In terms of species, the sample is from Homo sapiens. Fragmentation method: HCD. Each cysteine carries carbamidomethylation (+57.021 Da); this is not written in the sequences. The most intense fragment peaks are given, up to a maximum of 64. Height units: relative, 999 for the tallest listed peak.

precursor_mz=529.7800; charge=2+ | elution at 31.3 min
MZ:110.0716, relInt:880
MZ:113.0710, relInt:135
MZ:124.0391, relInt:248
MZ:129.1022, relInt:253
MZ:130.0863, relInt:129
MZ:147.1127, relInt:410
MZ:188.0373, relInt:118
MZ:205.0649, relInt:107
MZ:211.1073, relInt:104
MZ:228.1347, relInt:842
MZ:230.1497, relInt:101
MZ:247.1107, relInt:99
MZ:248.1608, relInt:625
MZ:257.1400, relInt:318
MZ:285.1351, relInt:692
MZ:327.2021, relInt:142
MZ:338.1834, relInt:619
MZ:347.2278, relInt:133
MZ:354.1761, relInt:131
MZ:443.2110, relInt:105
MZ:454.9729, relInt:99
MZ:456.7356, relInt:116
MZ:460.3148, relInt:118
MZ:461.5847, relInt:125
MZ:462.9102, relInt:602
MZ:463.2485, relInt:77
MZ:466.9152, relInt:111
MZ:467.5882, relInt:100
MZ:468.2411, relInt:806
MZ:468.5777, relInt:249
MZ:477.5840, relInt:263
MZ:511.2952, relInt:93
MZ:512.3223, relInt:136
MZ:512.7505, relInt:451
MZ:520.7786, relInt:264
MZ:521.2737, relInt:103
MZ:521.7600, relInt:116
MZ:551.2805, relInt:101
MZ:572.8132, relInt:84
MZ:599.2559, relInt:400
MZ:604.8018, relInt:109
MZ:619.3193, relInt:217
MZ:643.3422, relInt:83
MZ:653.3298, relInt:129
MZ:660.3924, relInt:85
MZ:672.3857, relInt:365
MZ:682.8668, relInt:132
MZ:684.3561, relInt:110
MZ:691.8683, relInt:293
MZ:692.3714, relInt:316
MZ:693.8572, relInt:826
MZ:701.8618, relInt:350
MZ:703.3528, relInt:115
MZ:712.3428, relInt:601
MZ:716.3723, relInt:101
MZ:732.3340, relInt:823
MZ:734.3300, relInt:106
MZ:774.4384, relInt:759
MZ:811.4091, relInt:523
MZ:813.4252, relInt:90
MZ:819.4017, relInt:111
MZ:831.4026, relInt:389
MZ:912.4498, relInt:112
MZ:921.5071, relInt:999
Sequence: HFNAEIVTK
Certainty: probable
Elemental formula: C48H75N13O14; Calculated monoisotopic mass: 1057.5556 Da; Precursor mass error: -9.6 ppm; Intensity explained: 42%; Bond coverage: 7 of 8; Protein's organism: Homo sapiens; Stretches of unproven order: A4-E5
Peaks accounted for: 147.11: y(1), 248.16: y(2), 347.23: y(3), 460.31: y(4), 660.39: y(6), 774.44: y(7), 921.51: y(8), 285.14: b(2), 599.26: b(5), 712.34: b(6), 811.41: b(7), 912.45: b(8), 456.74: b(8)++, 129.10: y(1)-H2O, 130.09: y(1)-NH3, 230.15: y(2)-H2O, 257.14: a(2), 520.78: precursor-H2O++, 521.27: precursor-NH3++, 110.07: immonium H